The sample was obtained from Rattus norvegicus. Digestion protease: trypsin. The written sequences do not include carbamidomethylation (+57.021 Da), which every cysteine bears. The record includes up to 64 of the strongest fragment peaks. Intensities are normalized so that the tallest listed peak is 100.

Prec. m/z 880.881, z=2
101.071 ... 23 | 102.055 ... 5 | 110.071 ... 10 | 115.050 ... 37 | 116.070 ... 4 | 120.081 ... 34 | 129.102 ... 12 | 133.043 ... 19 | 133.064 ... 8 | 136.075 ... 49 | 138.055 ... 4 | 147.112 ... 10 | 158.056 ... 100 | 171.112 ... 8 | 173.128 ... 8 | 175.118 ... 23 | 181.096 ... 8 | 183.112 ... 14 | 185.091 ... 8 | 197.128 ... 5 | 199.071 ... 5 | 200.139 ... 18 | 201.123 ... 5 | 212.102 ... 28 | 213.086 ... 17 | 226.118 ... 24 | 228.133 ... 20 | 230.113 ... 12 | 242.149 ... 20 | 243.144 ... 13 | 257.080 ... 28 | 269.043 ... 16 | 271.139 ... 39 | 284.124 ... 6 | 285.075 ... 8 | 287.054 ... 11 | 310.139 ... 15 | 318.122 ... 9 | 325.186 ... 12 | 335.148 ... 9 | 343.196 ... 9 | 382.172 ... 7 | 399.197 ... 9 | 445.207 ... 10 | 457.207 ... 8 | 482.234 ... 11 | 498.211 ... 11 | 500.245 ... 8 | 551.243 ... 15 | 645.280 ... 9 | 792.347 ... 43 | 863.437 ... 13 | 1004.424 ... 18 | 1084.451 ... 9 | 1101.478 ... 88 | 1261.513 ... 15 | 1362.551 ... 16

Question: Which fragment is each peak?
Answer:
ion	m/z
immonium Q	101.071
immonium F	120.081
immonium C(cam)	133.043
immonium Y	136.075
b1	158.056
y1	175.118
PD-CO internal	185.091
QT-H2O internal	212.102
PD internal	213.086
QT internal	230.113
IQ internal	242.149
a2	243.144
b2	271.139
PPD internal	310.139
y2-NH3	318.122
IQT-H2O internal	325.186
y2	335.148
IQT internal	343.196
b3-NH3	382.172
b3	399.197
PPDF internal	457.207
b4-H2O	482.234
y3	498.211
b4	500.245
y8++	551.243
y4	645.280
y5	792.347
y7	1004.424
y8-NH3	1084.451
y8	1101.478
y9	1261.513
y10	1362.551

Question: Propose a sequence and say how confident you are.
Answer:
- (carb)-NIQTCPPDFFYCR, probable

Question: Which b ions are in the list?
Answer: b1, b2, b3 and b4.

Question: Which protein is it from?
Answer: Lymphocyte antigen 6 family member D (Ly6d, D3ZF96), residues 34 to 46.

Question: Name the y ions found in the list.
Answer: y1, y2, y3, y4, y5, y7, y8, y9 and y10.

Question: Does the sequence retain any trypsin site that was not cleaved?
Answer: No missed cleavages.